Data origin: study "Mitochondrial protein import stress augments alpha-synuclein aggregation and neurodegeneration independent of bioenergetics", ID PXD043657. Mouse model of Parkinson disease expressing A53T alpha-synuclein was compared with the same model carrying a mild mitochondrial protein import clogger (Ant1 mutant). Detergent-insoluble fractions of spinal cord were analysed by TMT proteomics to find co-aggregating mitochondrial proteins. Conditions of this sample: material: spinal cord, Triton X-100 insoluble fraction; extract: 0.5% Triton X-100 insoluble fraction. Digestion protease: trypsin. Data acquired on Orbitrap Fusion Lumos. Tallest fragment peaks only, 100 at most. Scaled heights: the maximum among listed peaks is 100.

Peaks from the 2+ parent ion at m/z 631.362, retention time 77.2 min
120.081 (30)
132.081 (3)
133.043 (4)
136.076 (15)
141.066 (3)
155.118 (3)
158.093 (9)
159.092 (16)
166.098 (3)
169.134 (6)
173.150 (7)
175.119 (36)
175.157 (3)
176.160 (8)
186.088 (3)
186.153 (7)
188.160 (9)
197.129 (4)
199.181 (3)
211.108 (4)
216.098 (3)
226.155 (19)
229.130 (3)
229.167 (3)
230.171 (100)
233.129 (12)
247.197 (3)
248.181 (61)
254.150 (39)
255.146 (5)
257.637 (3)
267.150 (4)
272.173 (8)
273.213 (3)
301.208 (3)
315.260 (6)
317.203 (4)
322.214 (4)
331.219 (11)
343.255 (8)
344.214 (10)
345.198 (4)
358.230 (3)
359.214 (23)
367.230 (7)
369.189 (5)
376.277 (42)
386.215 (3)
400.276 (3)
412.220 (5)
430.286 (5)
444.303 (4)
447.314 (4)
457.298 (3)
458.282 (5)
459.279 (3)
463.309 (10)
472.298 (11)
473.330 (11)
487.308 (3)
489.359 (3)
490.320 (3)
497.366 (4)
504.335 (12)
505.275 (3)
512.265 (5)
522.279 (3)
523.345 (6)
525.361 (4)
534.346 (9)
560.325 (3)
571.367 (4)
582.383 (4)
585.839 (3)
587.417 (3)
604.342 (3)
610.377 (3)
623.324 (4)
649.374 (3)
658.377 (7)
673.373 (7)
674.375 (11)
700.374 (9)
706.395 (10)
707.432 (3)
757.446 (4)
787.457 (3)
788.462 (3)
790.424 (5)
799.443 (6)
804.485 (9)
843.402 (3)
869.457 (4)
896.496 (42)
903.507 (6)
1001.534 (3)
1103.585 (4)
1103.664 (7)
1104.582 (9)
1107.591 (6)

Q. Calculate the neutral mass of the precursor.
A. From (m/z − 1.00728) × 2 we get 1260.709 Da.

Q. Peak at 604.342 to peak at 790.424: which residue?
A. The step is 186.082; tryptophan (W) has residue mass 186.079 and matches it.

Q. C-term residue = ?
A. It is arginine (R).

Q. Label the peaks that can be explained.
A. 175.119 is y1 +R, 505.275 is y5, 604.342 is y6 +V, 790.424 is y7 +W, 903.507 is y8 +I, 359.214 is b1 +[+229.1629]-E, 472.298 is b2 +I, 658.377 is b3 +W, 757.446 is b4 +V, 158.093 is y1-17, 229.130 is y2-17, 331.219 is a1, 444.303 is a2, 159.092 is imm(W), 230.171 is tag ion

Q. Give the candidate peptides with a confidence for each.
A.
* [+229.1629]-EIWVSTAAR, firm, 98%